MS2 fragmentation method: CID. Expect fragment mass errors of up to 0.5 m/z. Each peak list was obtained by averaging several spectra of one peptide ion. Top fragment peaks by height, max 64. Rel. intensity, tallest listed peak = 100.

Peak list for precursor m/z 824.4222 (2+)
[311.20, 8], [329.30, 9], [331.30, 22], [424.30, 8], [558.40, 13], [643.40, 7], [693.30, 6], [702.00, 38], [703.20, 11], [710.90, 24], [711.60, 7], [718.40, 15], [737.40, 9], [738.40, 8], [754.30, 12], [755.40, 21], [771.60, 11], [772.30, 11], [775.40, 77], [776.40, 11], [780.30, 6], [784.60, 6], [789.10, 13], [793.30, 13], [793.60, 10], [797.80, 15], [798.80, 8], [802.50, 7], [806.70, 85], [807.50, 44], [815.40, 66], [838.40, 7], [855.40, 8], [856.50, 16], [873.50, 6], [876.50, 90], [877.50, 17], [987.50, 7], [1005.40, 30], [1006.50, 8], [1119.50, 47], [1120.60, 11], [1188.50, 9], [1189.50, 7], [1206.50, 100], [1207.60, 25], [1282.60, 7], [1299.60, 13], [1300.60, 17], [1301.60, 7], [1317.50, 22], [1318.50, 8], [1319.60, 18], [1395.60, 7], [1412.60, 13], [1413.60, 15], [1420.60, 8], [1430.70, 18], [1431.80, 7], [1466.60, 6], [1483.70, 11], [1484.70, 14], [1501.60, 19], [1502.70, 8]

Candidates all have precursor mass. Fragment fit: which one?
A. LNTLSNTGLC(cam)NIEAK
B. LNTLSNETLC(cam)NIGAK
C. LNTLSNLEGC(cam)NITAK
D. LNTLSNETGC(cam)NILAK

Answer: D
Matched b and y ions by option: 13 for A, 14 for B, 10 for C and 18 for D.

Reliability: 0.99
Assignments: 1206.50 y11 | 876.50 y8 | 775.40 y7 | 815.40 precursor-H2O^2 | 1119.50 y10 | 702.00 y13-H2O^2 | 1005.40 y9 | 1207.60 y11 M+1 | 710.90 y13^2 | 1317.50 b12 | 331.30 y3 | 755.40 b7-NH3 | 1501.60 b14 | 1319.60 y12 | 1430.70 b13 | 877.50 y8 M+1 | 1300.60 b12-NH3 | 856.50 b8-NH3 | 1413.60 b13-NH3 | 718.40 y6 | 1484.70 b14-NH3 | 1299.60 b12-H2O | 558.40 y5 | 1412.60 b13-H2O | 754.30 b7-H2O | 772.30 b7 | 1120.60 y10 M+1 | 776.40 y7 M+1 | 1483.70 b14-H2O | 1188.50 y11-H2O | 329.30 b3 | 855.40 b8-H2O | 1318.50 b12 M+1 | 1420.60 y13 | 1006.50 y9 M+1 | 1502.70 b14 M+1 | 424.30 b4-H2O | 311.20 b3-H2O | 1431.80 b13 M+1 | 643.40 b6 | 987.50 y9-H2O | 873.50 b8